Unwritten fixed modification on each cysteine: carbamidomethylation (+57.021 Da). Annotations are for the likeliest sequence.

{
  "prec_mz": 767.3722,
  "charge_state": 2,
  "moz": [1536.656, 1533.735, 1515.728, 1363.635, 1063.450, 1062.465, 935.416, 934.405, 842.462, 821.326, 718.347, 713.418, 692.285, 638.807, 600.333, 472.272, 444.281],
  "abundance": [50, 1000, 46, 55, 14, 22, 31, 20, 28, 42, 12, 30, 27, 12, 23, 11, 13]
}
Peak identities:
| m/z | ion |
|---|---|
| 692.285 | y6 |
| 821.326 | y7 +E |
| 934.405 | y8 +L |
| 1062.465 | y9 +Q |
| 638.807 | y10^2 +K[+86.0368] |
| 1363.635 | y11 +S |
| 472.272 | b4 |
| 600.333 | b5 +Q |
| 713.418 | b6 +L |
| 842.462 | b7 +E |
| 444.281 | a4 |
| 1533.735 | parent |
Match: VASK[+86.0368]QLEEEDGSR, 0.90
Precursor error: -1.3 ppm; Intensity explained: 89%; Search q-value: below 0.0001; Protein match: Coatomer subunit gamma-1 (Copg1, Q9QZE5); Taxon: Mus musculus; Neutral mass: 1532.730 Da; Residues the ladder does not order: V1-A2, E8-R13

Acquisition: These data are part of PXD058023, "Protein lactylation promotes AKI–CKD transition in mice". Material from Mus musculus was analysed. Experimental condition: material: kidney. The proteins were cleaved with trypsin. Measurements were performed with timsTOF Pro as the instrument. Charge deconvolution was applied to those fragments whose charge was readable.